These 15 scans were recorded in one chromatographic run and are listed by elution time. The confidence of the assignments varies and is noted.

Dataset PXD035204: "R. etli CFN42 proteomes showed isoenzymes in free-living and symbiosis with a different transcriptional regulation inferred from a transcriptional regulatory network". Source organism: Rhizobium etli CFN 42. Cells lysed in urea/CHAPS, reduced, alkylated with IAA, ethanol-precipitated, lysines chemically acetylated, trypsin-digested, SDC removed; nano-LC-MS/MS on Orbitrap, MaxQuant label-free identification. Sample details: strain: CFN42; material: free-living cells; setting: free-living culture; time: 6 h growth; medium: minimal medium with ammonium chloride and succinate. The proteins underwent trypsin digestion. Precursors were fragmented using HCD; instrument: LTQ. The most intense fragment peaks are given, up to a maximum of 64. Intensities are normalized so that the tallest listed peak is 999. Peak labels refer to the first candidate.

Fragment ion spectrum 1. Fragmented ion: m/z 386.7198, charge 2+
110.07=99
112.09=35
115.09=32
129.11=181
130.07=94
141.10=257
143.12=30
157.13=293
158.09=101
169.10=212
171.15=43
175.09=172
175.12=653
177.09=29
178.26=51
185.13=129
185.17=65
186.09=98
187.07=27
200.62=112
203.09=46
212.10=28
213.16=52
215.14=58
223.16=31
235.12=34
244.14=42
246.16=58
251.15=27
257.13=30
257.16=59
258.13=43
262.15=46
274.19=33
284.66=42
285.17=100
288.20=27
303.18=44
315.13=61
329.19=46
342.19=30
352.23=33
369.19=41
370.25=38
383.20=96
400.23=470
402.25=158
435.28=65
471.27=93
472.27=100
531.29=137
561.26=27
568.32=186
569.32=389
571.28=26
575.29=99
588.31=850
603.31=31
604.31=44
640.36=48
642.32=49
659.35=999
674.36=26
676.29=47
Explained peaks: 175.12 [y1], 274.19 [y2], 402.25 [y3], 531.29 [y4], 588.31 [y5], 659.35 [y6], 185.13 [b2], 158.09 [y1-NH3], 257.16 [y2-NH3], 571.28 [y5-NH3], 642.32 [y6-NH3], 157.13 [a2], 187.07 [int. GE], 315.13 [int. GEQ], 112.09 [imm. R-NH3]
Ranked matches:
* IAGEQVR (0.95)
Bond coverage: 6 of 6
Protein: Xanthine dehydrogenase protein (xdhA, Q2K5J6)
Measured neutral mass: 771.425 Da

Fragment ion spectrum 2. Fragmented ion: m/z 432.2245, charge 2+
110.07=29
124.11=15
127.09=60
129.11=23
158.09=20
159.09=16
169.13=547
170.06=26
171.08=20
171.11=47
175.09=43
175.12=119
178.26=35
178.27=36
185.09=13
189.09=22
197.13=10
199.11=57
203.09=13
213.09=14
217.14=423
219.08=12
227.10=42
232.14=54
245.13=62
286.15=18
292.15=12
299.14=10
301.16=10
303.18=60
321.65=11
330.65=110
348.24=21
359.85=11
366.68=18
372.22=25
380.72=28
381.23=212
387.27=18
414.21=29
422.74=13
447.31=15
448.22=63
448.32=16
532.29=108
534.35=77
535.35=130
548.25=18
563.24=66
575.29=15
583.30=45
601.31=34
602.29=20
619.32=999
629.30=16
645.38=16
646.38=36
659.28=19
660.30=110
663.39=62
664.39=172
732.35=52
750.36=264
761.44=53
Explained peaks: 175.12 [y1], 303.18 [y3], 532.29 [y5], 619.32 [y6], 750.36 [y7], 245.13 [b2], 158.09 [y1-NH3], 286.15 [y3-NH3], 414.21 [y4-NH3], 601.31 [y6-H2O], 602.29 [y6-NH3], 301.16 [y6-H2O++], 732.35 [y7-H2O], 366.68 [y7-H2O++], 217.14 [a2], 171.08 [int. ST-H2O], 189.09 [int. ST], 219.08 [int. MS]
Ranked matches:
* LMSTQGAR (0.90)
Bond coverage: 5 of 7
Protein: Lipolysaccharide tri-O-methyl-fucosylation protein (SAM-dependent methyltransferase protein) (lpeA, Q2KC53)
Measured neutral mass: 862.434 Da

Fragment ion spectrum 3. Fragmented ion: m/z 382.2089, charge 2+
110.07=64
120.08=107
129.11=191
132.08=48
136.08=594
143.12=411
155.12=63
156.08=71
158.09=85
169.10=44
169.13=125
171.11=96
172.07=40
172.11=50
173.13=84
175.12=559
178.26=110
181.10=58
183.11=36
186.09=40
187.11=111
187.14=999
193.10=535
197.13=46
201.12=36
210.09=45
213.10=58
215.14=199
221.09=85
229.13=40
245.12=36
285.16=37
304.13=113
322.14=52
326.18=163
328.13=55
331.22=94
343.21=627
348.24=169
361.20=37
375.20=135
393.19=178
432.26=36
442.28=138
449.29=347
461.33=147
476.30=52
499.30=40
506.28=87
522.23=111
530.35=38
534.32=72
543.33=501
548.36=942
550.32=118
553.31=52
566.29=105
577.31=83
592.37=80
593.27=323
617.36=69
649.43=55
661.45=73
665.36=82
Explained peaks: 175.12 [y1], 343.21 [y3], 442.28 [y4], 543.33 [y5], 221.09 [b2], 322.14 [b3], 158.09 [y1-NH3], 229.13 [y2-NH3], 326.18 [y3-NH3], 304.13 [b3-H2O], 193.10 [a2], 136.08 [imm. Y]
Ranked matches:
* GYTVPAR (0.45)
Measured neutral mass: 762.403 Da
Probable co-eluting peptide: GGAALSMR/2 at m/z 381.70, with 186.09 [b3], 393.19 [y3], 506.28 [y4], 577.31 [y5]

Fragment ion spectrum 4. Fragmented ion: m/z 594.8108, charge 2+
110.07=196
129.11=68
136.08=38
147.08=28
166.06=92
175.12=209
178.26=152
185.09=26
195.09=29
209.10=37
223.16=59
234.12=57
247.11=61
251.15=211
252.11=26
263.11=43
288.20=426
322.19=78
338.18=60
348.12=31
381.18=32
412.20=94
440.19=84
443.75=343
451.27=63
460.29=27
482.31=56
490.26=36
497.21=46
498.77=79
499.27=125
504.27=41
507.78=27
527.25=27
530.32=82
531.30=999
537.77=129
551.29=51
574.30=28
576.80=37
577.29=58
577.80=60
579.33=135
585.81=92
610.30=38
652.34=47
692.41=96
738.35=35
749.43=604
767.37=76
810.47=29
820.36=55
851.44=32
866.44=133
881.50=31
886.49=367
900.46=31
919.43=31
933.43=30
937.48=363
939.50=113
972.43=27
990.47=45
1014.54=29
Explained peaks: 175.12 [y1], 652.34 [y6], 767.37 [y7], 866.44 [y8], 937.48 [y9], 537.77 [y10++], 251.15 [b2], 322.19 [b3], 223.16 [a2], 585.81 [prec-NH3++], 110.07 [imm. H], 136.08 [imm. Y]
Ranked matches:
* IHAVDATYAAR picked at isotope +1 (0.75)
Measured neutral mass: 1187.607 Da (M+1 peak)

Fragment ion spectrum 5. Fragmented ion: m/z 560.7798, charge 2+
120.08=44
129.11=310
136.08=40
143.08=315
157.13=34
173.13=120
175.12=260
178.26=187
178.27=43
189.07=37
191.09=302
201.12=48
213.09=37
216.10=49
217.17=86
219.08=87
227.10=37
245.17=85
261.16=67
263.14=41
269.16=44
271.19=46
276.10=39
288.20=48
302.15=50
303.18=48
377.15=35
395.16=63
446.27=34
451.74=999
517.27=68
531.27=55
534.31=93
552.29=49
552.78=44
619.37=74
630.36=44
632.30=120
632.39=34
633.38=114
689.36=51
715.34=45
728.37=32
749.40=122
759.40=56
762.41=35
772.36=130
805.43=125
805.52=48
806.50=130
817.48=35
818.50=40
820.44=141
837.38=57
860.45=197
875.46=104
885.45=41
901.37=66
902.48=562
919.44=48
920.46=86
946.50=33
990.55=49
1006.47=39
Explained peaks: no ion series assigned
Ranked matches: unassigned
Measured neutral mass: 1119.545 Da

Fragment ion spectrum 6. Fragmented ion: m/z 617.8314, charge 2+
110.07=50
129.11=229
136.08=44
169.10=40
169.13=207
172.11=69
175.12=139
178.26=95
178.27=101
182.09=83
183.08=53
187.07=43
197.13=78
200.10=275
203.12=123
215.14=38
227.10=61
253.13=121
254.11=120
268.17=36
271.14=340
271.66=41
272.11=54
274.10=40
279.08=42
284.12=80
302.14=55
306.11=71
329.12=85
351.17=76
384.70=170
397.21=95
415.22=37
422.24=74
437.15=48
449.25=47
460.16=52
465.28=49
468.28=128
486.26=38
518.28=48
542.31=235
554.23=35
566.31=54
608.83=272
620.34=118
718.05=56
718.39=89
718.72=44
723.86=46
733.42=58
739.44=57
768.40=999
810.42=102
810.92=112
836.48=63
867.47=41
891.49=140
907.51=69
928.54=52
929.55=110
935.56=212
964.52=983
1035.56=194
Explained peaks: 175.12 [y1], 542.31 [y6], 271.66 [y6++], 768.40 [y8], 384.70 [y8++], 867.47 [y9], 964.52 [y10], 1035.56 [y11], 518.28 [y11++], 200.10 [b2], 271.14 [b3], 182.09 [b2-H2O], 183.08 [b2-NH3], 253.13 [b3-H2O], 254.11 [b3-NH3], 351.17 [b4-NH3], 449.25 [b5-H2O], 172.11 [a2], 608.83 [prec-H2O++], 169.10 [int. AP], 169.13 [int. PV-CO], 197.13 [int. PV], 227.10 [int. PE], 268.17 [int. APV]
Ranked matches:
* QAAPVPEPAAAGR (0.99)
Bond coverage: 6 of 12
Protein: Hypothetical conserved protein (RHE_PE00170, Q2K0G3)
Measured neutral mass: 1233.648 Da

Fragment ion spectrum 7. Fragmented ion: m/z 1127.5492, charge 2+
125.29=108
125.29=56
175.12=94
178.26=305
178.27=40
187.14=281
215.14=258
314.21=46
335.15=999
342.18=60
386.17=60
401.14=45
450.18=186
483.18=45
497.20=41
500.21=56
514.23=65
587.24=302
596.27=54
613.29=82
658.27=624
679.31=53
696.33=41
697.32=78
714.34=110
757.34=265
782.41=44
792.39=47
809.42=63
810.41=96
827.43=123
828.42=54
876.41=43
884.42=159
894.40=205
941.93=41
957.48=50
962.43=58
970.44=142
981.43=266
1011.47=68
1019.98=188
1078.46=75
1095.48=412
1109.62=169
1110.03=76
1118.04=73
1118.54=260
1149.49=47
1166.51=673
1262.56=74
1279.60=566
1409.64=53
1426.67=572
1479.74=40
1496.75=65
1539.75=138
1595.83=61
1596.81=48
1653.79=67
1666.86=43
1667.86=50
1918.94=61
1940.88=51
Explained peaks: no ion series assigned
Ranked matches: not identified
Measured neutral mass: 2253.084 Da
Seems to contain ions of: TIVGDNNLFLANSHVAHDC[Carbamidomethyl]R/2 at m/z 1127.05, with 175.12 [y1], 215.14 [b2], 314.21 [b3], 335.15 [y2], 450.18 [y3], 587.24 [y4], 658.27 [y5], 714.34 [b7], 757.34 [y6], 827.43 [b8], 894.40 [y7], 981.43 [y8], 1095.48 [y9], 1166.51 [y10], 1279.60 [y11], 1426.67 [y12], 1496.75 [b14], 1539.75 [y13], 1595.83 [b15], 1653.79 [y14], 1666.86 [b16], 1918.94 [b18]

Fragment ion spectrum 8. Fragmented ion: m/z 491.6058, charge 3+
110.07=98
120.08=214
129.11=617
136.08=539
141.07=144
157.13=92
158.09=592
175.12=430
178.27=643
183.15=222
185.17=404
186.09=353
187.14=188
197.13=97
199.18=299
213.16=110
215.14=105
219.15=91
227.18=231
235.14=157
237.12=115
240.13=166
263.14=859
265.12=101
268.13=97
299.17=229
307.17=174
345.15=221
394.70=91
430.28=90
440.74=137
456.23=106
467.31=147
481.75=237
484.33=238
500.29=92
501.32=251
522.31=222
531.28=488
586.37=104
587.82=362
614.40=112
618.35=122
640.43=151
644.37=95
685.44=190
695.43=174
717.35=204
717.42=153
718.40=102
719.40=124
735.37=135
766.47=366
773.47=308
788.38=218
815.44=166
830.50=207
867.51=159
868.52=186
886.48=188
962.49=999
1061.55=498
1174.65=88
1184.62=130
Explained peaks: no ion series assigned
Ranked matches: unknown
Measured neutral mass: 1471.796 Da

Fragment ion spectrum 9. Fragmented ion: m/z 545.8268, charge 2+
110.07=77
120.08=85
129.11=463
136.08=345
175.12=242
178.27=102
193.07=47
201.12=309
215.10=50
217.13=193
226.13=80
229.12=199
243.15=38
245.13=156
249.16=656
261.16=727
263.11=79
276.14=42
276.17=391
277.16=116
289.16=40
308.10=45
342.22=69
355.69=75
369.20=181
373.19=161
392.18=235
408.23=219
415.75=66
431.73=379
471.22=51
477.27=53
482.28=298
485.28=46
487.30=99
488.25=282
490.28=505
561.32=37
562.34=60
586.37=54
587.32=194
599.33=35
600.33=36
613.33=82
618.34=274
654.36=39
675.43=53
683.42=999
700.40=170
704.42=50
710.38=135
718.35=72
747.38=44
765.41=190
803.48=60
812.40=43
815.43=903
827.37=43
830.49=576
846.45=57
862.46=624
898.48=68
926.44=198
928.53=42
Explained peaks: no ion series assigned
Ranked matches: no reliable match
Measured neutral mass: 1089.639 Da
Seems to contain ions of: YIDIVPDTR/2 at m/z 546.29, with 175.12 [y1], 276.17 [y2], 277.16 [b2], 392.18 [b3], 488.25 [y4], 587.32 [y5], 700.40 [y6], 815.43 [y7]

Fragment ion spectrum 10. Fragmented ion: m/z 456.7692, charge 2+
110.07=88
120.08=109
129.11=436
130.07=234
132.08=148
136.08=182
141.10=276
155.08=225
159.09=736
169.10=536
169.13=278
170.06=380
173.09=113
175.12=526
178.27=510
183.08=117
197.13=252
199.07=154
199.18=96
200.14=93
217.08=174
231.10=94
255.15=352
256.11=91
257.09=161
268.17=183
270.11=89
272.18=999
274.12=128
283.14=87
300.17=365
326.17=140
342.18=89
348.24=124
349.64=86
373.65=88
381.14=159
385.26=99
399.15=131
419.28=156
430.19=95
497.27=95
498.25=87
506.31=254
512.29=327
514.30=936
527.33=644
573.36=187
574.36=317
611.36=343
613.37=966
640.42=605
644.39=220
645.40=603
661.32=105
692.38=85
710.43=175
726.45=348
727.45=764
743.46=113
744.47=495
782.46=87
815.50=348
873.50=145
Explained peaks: 175.12 [y1], 514.30 [y4], 613.37 [y5], 726.45 [y6], 300.17 [b2], 497.27 [y4-NH3], 272.18 [a2], 159.09 [imm. W]
Ranked matches:
* WIVPLER (0.75)
Measured neutral mass: 911.524 Da

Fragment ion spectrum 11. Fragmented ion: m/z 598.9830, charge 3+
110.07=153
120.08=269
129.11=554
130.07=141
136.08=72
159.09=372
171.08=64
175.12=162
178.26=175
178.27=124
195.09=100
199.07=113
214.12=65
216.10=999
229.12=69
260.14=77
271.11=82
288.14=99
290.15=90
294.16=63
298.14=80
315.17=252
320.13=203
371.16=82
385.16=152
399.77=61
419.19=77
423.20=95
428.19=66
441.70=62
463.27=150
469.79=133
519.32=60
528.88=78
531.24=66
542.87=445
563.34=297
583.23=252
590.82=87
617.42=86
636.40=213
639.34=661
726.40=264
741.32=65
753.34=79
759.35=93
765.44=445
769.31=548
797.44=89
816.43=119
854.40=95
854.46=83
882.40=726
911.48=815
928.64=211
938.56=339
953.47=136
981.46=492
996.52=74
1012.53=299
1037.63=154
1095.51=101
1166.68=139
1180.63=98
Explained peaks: 175.12 [y1], 797.44 [y7], 1012.53 [y10], 1180.63 [y12], 590.82 [y12++], 639.34 [y13++], 320.13 [b3], 419.19 [b4], 110.07 [imm. H], 120.08 [imm. F]
Ranked matches:
* DGFVVPPAGSAMIAVAHR (0.80)
Measured neutral mass: 1793.927 Da

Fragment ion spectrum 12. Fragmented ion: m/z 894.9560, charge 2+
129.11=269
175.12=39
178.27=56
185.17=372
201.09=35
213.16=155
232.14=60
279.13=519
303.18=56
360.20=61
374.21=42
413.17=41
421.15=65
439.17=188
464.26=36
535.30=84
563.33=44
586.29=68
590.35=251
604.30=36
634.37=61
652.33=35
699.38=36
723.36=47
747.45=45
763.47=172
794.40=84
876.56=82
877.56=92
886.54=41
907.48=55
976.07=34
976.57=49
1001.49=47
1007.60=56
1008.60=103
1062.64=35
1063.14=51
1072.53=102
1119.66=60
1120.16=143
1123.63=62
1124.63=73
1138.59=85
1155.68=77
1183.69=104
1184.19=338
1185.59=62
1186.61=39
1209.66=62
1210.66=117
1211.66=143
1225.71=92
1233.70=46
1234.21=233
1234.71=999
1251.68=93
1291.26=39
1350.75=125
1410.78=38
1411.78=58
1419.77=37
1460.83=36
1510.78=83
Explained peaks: no ion series assigned
Ranked matches: unassigned
Measured neutral mass: 1787.897 Da

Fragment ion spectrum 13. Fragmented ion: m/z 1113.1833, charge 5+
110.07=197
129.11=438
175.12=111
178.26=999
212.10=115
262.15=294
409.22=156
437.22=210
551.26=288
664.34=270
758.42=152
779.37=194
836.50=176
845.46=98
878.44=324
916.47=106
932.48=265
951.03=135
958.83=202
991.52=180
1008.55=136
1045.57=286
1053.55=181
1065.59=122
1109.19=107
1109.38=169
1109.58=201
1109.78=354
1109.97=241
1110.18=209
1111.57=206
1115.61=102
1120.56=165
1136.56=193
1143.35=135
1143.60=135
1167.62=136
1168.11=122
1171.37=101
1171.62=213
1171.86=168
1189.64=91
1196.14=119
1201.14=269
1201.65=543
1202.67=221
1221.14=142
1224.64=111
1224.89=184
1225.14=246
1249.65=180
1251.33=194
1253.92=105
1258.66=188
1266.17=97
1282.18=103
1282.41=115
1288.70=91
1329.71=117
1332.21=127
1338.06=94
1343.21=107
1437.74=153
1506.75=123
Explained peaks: no ion series assigned
Ranked matches: no reliable match
Measured neutral mass: 5560.880 Da

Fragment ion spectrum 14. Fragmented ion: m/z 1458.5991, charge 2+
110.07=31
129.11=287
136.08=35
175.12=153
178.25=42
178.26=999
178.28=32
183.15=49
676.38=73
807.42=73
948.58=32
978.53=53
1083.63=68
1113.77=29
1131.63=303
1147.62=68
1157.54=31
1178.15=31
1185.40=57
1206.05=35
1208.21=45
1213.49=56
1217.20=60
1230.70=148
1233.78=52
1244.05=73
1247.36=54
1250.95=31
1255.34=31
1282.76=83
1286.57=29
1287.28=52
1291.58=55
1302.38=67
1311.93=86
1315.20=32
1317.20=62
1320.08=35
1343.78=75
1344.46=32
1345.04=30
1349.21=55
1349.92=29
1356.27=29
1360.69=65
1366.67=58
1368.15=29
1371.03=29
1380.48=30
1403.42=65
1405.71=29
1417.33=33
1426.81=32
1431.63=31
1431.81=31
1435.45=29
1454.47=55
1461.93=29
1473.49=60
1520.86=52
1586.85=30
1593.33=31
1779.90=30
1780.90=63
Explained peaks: no ion series assigned
Ranked matches: not identified
Measured neutral mass: 2915.184 Da

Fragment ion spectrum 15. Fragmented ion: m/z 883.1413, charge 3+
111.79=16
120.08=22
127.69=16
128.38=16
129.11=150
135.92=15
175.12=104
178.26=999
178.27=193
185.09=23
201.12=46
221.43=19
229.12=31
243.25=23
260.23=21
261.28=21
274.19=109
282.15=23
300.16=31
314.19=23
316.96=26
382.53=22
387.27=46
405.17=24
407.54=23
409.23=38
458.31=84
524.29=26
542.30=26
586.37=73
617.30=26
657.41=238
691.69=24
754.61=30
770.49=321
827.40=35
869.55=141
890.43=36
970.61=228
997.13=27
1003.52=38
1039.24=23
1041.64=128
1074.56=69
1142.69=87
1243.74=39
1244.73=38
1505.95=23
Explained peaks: no ion series assigned
Ranked matches: no reliable match
Measured neutral mass: 2646.402 Da